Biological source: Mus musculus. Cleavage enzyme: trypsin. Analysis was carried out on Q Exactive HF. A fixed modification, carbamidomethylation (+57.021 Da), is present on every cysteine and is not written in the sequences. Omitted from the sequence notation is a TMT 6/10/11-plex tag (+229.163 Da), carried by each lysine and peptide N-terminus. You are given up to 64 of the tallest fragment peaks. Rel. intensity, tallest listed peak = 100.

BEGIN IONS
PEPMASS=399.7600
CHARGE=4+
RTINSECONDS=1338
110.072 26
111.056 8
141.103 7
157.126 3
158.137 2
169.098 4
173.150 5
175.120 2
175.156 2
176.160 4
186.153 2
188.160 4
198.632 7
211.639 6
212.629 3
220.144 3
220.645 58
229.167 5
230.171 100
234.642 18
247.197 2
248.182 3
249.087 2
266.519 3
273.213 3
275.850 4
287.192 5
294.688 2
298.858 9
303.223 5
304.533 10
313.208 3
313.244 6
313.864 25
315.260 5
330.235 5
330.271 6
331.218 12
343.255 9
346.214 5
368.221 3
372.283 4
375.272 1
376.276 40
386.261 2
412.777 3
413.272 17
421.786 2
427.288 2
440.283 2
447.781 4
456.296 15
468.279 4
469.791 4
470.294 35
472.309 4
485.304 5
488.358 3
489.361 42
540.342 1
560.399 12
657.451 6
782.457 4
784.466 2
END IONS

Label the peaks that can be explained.
376.28 → y1 +K
489.36 → y2 +L
560.40 → y3 +A
657.45 → y4 +P
331.22 → b1 +T
468.28 → b2 +H
234.64 → b2(2+)
413.27 → b3(2+) +K
275.85 → b3(3+)
470.29 → b4(2+) +N
313.86 → b4(3+)
346.21 → b5(3+) +P
303.22 → a1
440.28 → a2
141.10 → int PA-28
169.10 → int PA
472.31 → int KN
110.07 → imm H
230.17 → cleaved tag

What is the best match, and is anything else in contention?
1. THKNPALK (confidence 0.90)

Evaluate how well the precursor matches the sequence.
Against the calculated m/z of 399.7605, the error is -1.2 ppm.